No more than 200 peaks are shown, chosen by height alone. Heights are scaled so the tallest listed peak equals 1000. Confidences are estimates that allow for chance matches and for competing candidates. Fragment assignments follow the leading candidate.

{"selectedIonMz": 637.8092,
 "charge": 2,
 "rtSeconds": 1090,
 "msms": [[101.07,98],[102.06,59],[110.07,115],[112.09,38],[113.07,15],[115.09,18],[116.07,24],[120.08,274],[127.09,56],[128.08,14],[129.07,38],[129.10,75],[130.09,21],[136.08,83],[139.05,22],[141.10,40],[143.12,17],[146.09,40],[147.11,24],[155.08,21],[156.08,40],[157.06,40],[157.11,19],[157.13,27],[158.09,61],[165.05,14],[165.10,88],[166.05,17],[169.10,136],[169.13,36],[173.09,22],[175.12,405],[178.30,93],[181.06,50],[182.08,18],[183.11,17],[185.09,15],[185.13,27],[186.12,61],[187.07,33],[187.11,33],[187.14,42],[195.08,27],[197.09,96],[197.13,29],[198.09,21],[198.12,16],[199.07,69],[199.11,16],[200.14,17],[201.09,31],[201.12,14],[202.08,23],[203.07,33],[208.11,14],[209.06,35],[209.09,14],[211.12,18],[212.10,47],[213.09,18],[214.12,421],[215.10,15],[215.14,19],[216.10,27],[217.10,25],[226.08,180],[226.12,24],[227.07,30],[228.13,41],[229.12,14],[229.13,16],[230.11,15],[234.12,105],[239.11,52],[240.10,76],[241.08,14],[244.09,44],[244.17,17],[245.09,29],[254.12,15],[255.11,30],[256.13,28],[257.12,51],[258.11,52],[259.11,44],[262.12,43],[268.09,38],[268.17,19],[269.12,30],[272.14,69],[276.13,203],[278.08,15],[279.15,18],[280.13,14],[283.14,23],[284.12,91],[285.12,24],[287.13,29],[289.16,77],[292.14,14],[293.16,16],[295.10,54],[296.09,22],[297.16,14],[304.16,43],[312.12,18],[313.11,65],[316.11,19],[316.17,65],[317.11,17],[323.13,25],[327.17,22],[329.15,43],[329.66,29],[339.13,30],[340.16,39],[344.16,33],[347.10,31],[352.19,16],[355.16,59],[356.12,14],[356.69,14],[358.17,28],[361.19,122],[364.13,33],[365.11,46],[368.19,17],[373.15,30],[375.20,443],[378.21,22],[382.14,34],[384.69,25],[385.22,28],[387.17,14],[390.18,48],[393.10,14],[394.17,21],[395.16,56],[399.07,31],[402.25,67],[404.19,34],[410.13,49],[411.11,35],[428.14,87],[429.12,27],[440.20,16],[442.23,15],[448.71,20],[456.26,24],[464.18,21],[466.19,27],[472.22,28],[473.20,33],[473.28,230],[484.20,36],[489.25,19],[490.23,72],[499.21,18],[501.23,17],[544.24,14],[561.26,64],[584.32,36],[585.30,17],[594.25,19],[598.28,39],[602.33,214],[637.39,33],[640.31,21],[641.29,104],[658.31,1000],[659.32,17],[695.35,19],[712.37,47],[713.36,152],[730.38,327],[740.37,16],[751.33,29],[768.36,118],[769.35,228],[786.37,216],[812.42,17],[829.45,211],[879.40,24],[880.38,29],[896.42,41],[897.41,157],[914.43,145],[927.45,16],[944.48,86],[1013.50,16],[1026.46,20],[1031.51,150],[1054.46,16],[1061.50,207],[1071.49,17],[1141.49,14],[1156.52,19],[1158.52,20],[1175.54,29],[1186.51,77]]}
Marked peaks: 175.12 = y1 | 289.16 = y2 | 402.25 = y3 | 473.28 = y4 | 602.33 = y5 | 730.38 = y6 | 829.45 = y7 | 944.48 = y8 | 1031.51 = y9 | 244.09 = b2 | 157.11 = y1-H2O | 158.09 = y1-NH3 | 272.14 = y2-NH3 | 385.22 = y3-NH3 | 456.26 = y4-NH3 | 584.32 = y5-H2O | 585.30 = y5-NH3 | 712.37 = y6-H2O | 713.36 = y6-NH3 | 356.69 = y6-H2O 2+ | 812.42 = y7-NH3 | 927.45 = y8-NH3 | 1013.50 = y9-H2O | 226.08 = b2-H2O | 227.07 = b2-NH3 | 313.11 = b3-H2O | 428.14 = b4-H2O | 429.12 = b4-NH3 | 102.06 = a1 | 216.10 = a2 | 317.11 = int. NSD | 329.15 = int. QEA | 442.23 = int. QEAL | 101.07 = immonium Q | 112.09 = immonium R-NH3
Proposed peptide: ENSDVQEALNR, probability 90%
Theoretical neutral mass: 1273.5899 Da | Share of listed intensity explained: 26% | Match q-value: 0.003 | Protein: Cytochrome b-c1 complex subunit 7 (O3P69_011198, A0AAW0SWE5) | Location: 40-50 | Protein's organism: Scylla paramamosain | Peptide ends: one end was not made by the enzyme

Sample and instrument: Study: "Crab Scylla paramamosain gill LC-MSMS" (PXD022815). The sample comes from Scylla paramamosain. Proteins were subjected to digestion with trypsin. Fragmentation by HCD; spectra measured on Orbitrap Fusion Lumos.